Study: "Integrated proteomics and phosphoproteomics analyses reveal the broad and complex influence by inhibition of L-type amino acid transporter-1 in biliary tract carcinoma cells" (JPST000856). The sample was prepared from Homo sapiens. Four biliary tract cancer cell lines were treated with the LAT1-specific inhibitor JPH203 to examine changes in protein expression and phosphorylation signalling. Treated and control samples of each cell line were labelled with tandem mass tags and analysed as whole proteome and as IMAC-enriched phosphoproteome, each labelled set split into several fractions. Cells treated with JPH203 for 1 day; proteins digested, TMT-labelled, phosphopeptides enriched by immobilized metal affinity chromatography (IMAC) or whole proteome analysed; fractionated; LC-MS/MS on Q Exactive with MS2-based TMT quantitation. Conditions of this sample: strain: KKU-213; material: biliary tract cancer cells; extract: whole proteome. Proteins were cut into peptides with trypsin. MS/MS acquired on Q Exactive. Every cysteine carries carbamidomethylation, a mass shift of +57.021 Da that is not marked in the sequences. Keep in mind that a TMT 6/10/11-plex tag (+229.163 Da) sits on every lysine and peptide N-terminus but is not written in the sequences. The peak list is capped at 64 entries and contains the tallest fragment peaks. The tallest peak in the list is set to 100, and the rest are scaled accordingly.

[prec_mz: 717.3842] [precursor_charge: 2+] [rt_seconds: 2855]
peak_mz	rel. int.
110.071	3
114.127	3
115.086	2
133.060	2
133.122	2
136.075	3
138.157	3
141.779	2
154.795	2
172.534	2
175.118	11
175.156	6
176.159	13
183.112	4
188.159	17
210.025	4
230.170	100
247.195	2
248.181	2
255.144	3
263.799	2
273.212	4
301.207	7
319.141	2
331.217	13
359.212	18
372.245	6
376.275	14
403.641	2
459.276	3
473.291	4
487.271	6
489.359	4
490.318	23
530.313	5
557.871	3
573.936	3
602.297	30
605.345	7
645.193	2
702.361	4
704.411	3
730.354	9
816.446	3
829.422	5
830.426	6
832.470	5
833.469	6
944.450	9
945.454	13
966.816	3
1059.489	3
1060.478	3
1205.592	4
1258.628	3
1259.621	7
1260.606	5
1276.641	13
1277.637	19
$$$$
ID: EQDQVN(+0.98)NK [confident, 99%]
Modified residues: deamidation on N6
Formula: C54[13C]8H102N14[15N]2O22
Monoisotopic mass: 1432.7564 Da
Precursor error: -1.8 ppm
Share of listed intensity explained: 54%
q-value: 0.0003
Protein match: Antigen peptide transporter 2 (TAP2, Q03519)
Measured neutral mass: 1432.754 Da
Peaks accounted for: intact tag = 230.170; a1 = 331.217; b1 = 359.212; y1 = 376.275; a2 = 459.276; y2-NH3 = 473.291; b2 = 487.271; y2 = 490.318; b3 = 602.297; y3 = 605.345; a4 = 702.361; y4 = 704.411; b4 = 730.354; b5 = 829.422; y5 = 832.470; b6 = 944.450